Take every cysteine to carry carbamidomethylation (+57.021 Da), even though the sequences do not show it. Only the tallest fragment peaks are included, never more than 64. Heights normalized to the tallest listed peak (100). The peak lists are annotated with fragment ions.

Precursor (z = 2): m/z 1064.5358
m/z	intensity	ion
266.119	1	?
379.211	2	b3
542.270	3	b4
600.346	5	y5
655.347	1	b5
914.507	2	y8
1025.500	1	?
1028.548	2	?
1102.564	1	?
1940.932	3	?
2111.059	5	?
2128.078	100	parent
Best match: HQLYIDETVN(+0.98)SNIPTNLR - doubtful, 25%; or HQLYIDETVNSNIPTNLR with an M+1 precursor - doubtful, 15%

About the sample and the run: Species: Homo sapiens. Enzymatic digestion was performed using trypsin. Acquired on timsTOF Pro. Peaks come from MaxQuant's processed lists, in which most multiply charged fragments are given as 1+.